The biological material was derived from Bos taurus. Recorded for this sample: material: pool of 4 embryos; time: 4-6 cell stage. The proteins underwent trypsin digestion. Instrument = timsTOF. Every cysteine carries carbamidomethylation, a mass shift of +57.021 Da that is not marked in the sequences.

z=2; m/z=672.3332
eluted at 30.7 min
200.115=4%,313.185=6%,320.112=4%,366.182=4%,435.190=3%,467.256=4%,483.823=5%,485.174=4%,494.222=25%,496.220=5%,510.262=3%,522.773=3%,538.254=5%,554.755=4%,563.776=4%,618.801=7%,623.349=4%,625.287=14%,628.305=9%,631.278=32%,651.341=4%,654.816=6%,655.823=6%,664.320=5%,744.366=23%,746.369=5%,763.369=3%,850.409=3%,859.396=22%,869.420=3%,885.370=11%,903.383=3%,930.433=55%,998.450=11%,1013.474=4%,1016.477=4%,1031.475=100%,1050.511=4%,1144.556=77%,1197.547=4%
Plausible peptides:
* AQLTADLHSMEK (0.99)
Molecular formula: C56H94N16O20S | Calculated monoisotopic mass: 1342.6551 Da | Share of listed intensity explained: 73% | Cleavages seen: 8 of 11 | Source protein: TACC3 protein (TACC3, A6QL93) | Protein positions: 681-692 | Measured neutral mass: 1342.652 Da | Order not shown by the fragments: A1-Q2, S9-E11
Labelled peaks: 1031.48: y9 | 1144.56: y10 | 930.43: y8 | 631.28: y5 | 494.22: y4 | 744.37: y6 | 859.40: y7 | 628.31: y11-NH3²⁺ | 313.19: b3 | 485.17: internal HSME | 1197.55: b11 | 1013.47: y9-H2O | 563.78: y10-H2O²⁺ | 467.26: b5-H2O